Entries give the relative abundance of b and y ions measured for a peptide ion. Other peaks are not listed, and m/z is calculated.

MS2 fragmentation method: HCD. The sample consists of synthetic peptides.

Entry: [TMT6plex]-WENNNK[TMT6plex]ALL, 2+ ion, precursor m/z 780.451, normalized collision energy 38
m/z 245.186 rel 2 annotation y2
m/z 416.250 rel 62 annotation b1
m/z 545.292 rel 52 annotation b2
m/z 622.843 rel 81 annotation b6++
m/z 658.362 rel 100 annotation b7++
m/z 659.335 rel 31 annotation b3
m/z 673.481 rel 18 annotation y4
m/z 714.904 rel 48 annotation b8++
m/z 773.378 rel 18 annotation b4
m/z 787.524 rel 14 annotation y5
m/z 887.421 rel 17 annotation b5
m/z 901.567 rel 9 annotation y6
m/z 1015.610 rel 15 annotation y7
m/z 1144.652 rel 17 annotation y8
m/z 1244.679 rel 4 annotation b6

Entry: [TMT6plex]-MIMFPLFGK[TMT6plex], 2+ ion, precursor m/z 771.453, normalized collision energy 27
m/z 361.211 rel 33 annotation b1
m/z 376.276 rel 24 annotation y1
m/z 433.297 rel 20 annotation y2
m/z 474.295 rel 35 annotation b2
m/z 580.366 rel 12 annotation y3
m/z 605.335 rel 42 annotation b3
m/z 693.450 rel 8 annotation y4
m/z 752.404 rel 80 annotation b4
m/z 790.502 rel 100 annotation y5
m/z 937.571 rel 22 annotation y6
m/z 962.540 rel 8 annotation b6
m/z 1068.611 rel 26 annotation y7
m/z 1109.609 rel 5 annotation b7
m/z 1181.695 rel 18 annotation y8

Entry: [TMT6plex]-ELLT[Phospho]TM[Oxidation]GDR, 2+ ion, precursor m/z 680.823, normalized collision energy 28
m/z 175.119 rel 97 annotation y1
m/z 290.146 rel 5 annotation y2
m/z 347.167 rel 21 annotation y3
m/z 359.213 rel 44 annotation b1
m/z 472.297 rel 29 annotation b2
m/z 494.203 rel 10 annotation y4
m/z 585.381 rel 46 annotation b3
m/z 595.250 rel 100 annotation y5
m/z 776.264 rel 4 annotation y6
m/z 1002.433 rel 4 annotation y8
m/z 1014.478 rel 3 annotation b6
m/z 1186.526 rel 12 annotation b8

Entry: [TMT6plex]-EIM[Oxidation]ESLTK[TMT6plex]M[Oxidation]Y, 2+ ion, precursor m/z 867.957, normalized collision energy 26
m/z 359.213 rel 85 annotation b1
m/z 472.297 rel 62 annotation b2
m/z 619.332 rel 15 annotation b3
m/z 686.374 rel 23 annotation y3
m/z 703.902 rel 100 annotation b8++
m/z 748.375 rel 31 annotation b4
m/z 777.420 rel 69 annotation b9++
m/z 787.422 rel 23 annotation y4
m/z 900.506 rel 15 annotation y5
m/z 948.491 rel 23 annotation b6
m/z 987.538 rel 38 annotation y6
m/z 1049.539 rel 23 annotation b7
m/z 1116.581 rel 15 annotation y7
m/z 1263.616 rel 15 annotation y8
m/z 1376.700 rel 23 annotation y9

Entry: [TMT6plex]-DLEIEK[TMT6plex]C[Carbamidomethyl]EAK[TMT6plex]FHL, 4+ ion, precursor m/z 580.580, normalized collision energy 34
m/z 132.102 rel 7 annotation y1
m/z 269.161 rel 33 annotation y2
m/z 345.197 rel 20 annotation b1
m/z 387.247 rel 2 annotation y4++
m/z 416.229 rel 6 annotation y3
m/z 422.766 rel 5 annotation y5++
m/z 458.281 rel 13 annotation b2
m/z 497.623 rel 4 annotation y8+++
m/z 578.332 rel 6 annotation y10+++
m/z 587.324 rel 30 annotation b3
m/z 593.858 rel 22 annotation b6++
m/z 635.364 rel 100 annotation b10+++
m/z 673.873 rel 8 annotation b7++
m/z 684.387 rel 97 annotation b11+++
m/z 700.408 rel 10 annotation b4
m/z 730.073 rel 7 annotation b12+++
m/z 738.394 rel 11 annotation b8++
m/z 745.931 rel 5 annotation y8++
m/z 773.487 rel 4 annotation y4
m/z 773.913 rel 4 annotation b9++
m/z 810.453 rel 3 annotation y9++
m/z 829.450 rel 3 annotation b5
m/z 866.995 rel 3 annotation y10++

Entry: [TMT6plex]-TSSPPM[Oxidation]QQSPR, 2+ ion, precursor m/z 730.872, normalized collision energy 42
m/z 175.119 rel 9 annotation y1
m/z 272.172 rel 18 annotation y2
m/z 331.218 rel 25 annotation b1
m/z 359.204 rel 7 annotation y3
m/z 418.250 rel 24 annotation b2
m/z 487.262 rel 17 annotation y4
m/z 505.282 rel 51 annotation b3
m/z 602.335 rel 2 annotation b4
m/z 615.321 rel 8 annotation y5
m/z 699.387 rel 100 annotation b5
m/z 846.423 rel 2 annotation b6
m/z 859.409 rel 1 annotation y7
m/z 956.462 rel 1 annotation y8
m/z 974.481 rel 1 annotation b7

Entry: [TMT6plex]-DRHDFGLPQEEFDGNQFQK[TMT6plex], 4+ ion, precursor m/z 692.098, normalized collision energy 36
m/z 252.671 rel 3 annotation y2++
m/z 326.205 rel 4 annotation y3++
m/z 345.197 rel 8 annotation b1
m/z 376.276 rel 78 annotation y1
m/z 377.196 rel 13 annotation b4++
m/z 432.561 rel 2 annotation b9+++
m/z 450.730 rel 3 annotation b5++
m/z 475.576 rel 3 annotation b10+++
m/z 479.241 rel 22 annotation b6++
m/z 501.298 rel 4 annotation b2
m/z 504.334 rel 100 annotation y2
m/z 518.590 rel 1 annotation b11+++
m/z 535.783 rel 98 annotation b7++
m/z 584.309 rel 11 annotation b8++
m/z 638.357 rel 2 annotation b3
m/z 648.338 rel 56 annotation b9++
m/z 651.403 rel 71 annotation y3
m/z 662.976 rel 1 annotation b15+++
m/z 705.662 rel 5 annotation b16+++
m/z 712.860 rel 56 annotation b10++
m/z 753.384 rel 15 annotation b4
m/z 777.381 rel 77 annotation b11++
m/z 779.461 rel 8 annotation y4
m/z 850.915 rel 14 annotation b12++
m/z 893.504 rel 3 annotation y5
m/z 900.453 rel 5 annotation b5
m/z 908.429 rel 38 annotation b13++
m/z 936.939 rel 15 annotation b14++
m/z 950.526 rel 4 annotation y6
m/z 957.474 rel 6 annotation b6
m/z 993.961 rel 21 annotation b15++
m/z 1057.990 rel 9 annotation b16++
m/z 1065.553 rel 4 annotation y7
m/z 1070.558 rel 31 annotation b7
m/z 1167.611 rel 1 annotation b8
m/z 1295.669 rel 1 annotation b9
m/z 1424.712 rel 1 annotation b10
m/z 1553.755 rel 1 annotation b11

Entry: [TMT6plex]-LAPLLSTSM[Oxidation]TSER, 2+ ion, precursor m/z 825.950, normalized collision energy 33
m/z 175.119 rel 21 annotation y1
m/z 304.162 rel 2 annotation y2
m/z 343.254 rel 76 annotation b1
m/z 391.194 rel 6 annotation y3
m/z 414.291 rel 100 annotation b2
m/z 492.241 rel 4 annotation y4
m/z 511.344 rel 5 annotation b3
m/z 624.428 rel 11 annotation b4
m/z 654.827 rel 2 annotation y12++
m/z 737.512 rel 12 annotation b5
m/z 824.544 rel 5 annotation b6
m/z 827.356 rel 1 annotation y7
m/z 914.388 rel 4 annotation y8
m/z 925.592 rel 3 annotation b7
m/z 1012.624 rel 3 annotation b8
m/z 1027.472 rel 3 annotation y9
m/z 1237.609 rel 17 annotation y11
m/z 1308.646 rel 7 annotation y12

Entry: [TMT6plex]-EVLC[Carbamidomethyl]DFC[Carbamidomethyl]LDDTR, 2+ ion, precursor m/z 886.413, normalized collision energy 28
m/z 175.119 rel 13 annotation y1
m/z 276.167 rel 100 annotation y2
m/z 359.213 rel 15 annotation b1
m/z 391.194 rel 19 annotation y3
m/z 458.281 rel 14 annotation b2
m/z 571.365 rel 13 annotation b3
m/z 731.396 rel 3 annotation b4
m/z 846.423 rel 38 annotation b5
m/z 926.404 rel 29 annotation y7
m/z 993.491 rel 7 annotation b6
m/z 1041.431 rel 2 annotation y8
m/z 1153.522 rel 5 annotation b7
m/z 1201.461 rel 8 annotation y9
m/z 1266.606 rel 3 annotation b8
m/z 1314.545 rel 7 annotation y10
m/z 1381.633 rel 12 annotation b9
m/z 1413.614 rel 5 annotation y11
m/z 1496.660 rel 33 annotation b10
m/z 1597.708 rel 2 annotation b11

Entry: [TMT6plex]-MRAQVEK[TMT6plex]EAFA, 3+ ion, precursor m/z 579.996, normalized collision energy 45
m/z 237.123 rel 55 annotation y2
m/z 259.160 rel 62 annotation b2++
m/z 294.678 rel 12 annotation b3++
m/z 358.707 rel 19 annotation b4++
m/z 361.211 rel 51 annotation b1
m/z 472.763 rel 62 annotation b6++
m/z 517.312 rel 19 annotation b2
m/z 588.349 rel 100 annotation b3
m/z 689.388 rel 17 annotation y10++
m/z 716.407 rel 39 annotation b4
m/z 794.461 rel 16 annotation y5
m/z 815.476 rel 19 annotation b5
m/z 944.518 rel 68 annotation b6